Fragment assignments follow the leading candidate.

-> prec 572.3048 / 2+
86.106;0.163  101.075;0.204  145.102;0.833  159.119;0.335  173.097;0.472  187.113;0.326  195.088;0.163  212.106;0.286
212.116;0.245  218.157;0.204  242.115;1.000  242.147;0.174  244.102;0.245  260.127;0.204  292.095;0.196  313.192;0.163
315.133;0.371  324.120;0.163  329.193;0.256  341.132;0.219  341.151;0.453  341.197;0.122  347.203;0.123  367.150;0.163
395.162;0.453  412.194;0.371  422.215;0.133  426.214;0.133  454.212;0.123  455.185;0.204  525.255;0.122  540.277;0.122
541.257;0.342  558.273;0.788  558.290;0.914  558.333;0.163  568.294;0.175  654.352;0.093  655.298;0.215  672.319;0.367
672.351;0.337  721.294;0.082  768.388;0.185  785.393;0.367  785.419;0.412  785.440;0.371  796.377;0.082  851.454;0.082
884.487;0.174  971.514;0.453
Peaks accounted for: 558.290 (y5) | 785.419 (y7) | 884.487 (y8) | 971.514 (y9) | 260.127 (b3) | 540.277 (y5-H2O) | 541.257 (y5-NH3) | 655.298 (y6-NH3) | 768.388 (y7-NH3) | 242.115 (b3-H2O) | 315.133 (int NEA)
Peptide candidates:
* TASVLNPNEAK [near certain]
PTMs: none; Molecular formula: C48H82N14O18; Calculated monoisotopic mass: 1142.5932 Da; Precursor error: +1.7 ppm; Intensity explained: 31%; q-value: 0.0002; Protein match: Signal recognition particle protein (ffh, P56005); Position in protein: 299-309; Taxon: Helicobacter pylori; Observed mass: 1142.595 Da; Order not shown by the fragments: T1-A2, L5-N6, P7-K11

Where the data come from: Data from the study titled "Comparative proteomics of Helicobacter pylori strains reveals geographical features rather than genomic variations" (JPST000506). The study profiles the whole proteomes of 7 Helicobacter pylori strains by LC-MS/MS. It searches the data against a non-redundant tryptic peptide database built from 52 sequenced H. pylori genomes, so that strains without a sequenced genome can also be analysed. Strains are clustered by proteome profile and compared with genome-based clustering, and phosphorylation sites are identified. Recorded for this sample: organism: Helicobacter pylori. Proteins were proteolysed with trypsin.